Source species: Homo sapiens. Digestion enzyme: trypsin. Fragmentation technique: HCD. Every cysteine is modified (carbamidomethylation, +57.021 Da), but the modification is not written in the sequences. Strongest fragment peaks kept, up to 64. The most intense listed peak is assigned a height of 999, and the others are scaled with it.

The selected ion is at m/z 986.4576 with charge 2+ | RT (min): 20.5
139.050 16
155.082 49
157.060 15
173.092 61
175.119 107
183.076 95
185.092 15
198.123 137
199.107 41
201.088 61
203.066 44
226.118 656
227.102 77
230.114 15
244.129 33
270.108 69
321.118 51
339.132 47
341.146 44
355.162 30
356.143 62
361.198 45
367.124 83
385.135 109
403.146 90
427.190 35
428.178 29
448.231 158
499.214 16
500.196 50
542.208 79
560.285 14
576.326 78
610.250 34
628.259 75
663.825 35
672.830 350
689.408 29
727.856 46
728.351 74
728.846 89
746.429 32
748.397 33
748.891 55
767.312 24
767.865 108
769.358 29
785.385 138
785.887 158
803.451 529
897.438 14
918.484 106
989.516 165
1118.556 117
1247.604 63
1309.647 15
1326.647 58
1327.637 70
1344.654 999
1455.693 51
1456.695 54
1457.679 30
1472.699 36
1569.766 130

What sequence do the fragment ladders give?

The precursor's neutral mass is 1970.901 Da, given m/z 986.4576 and charge 2+.

y series read C-terminus first; origin at water plus a proton (19.018):
y1 175.119: +156.101 = R
y2 361.198: +186.079 = W
y3 448.231: +87.033 = S
y4 576.326: +128.095 = K
y5 689.408: +113.082 = L/I
y6 746.429: +57.021 = G
y7 803.451: +57.022 = G
y8 918.484: +115.033 = D
y9 989.516: +71.032 = A
y10 1118.556: +129.040 = E
y11 1247.604: +129.048 = E
y12 1344.654: +97.050 = P
y13 1472.699: +128.045 = Q
y14 1569.766: +97.067 = P
MH+ exceeds the last y ion by 402.14, corresponding to a stretch that the mass alone does not identify

From the N-terminus, the b series, with one proton (1.007) as its origin:
b2 201.088: +200.081 = a gap (could be A + E, in either order)
b4 403.146: +202.058 = a gap (could be A + M, or D + S, in either order)
b5 500.196: +97.050 = P
b6 628.259: +128.063 = Q

These steps get as far as (200.081 Da)(202.058 Da)PQPEEADGGLKSWR, leaving the gaps open. I and L are not distinguished.

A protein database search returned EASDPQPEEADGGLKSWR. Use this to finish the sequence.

EA weighs 200.080, for the gap of 200.081.
SD weighs 202.059, for the gap of 202.058.
Total: 1970.897 Da calculated, 1970.901 Da from the precursor.

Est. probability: 99%
What each peak is: y12 (1344.654), int PQ (226.118), y7 (803.451), y12^2+ (672.830), y9 (989.516), y14^2+ isotope (785.887), y3 (448.231), y14^2+ (785.385), int PQ-CO (198.123), y14 (1569.766), y10 (1118.556), b4-H2O (385.135), y1 (175.119), y8 (918.484), b2-H2O (183.076), b4 (403.146), int PEEAD (542.208), y4 (576.326), int PE (227.102), b6 (628.259), y13-NH3^2+ (728.351), y12-NH3 (1327.637), b3-H2O (270.108), y11 (1247.604), int PEE (356.143), b2 (201.088), a2 (173.092), y12-H2O (1326.647), y13-NH3 isotope (1456.695), y13-NH3 (1455.693), b5 (500.196), y13-H2O^2+ (727.856), y2 (361.198), int DPQ (341.146), int SD (203.066), int PE-CO (199.107), y13 (1472.699), y12-H2O^2+ (663.825), b6-H2O (610.250), y6 (746.429), int QPE (355.162), int SDPQ (428.178), y5 (689.408)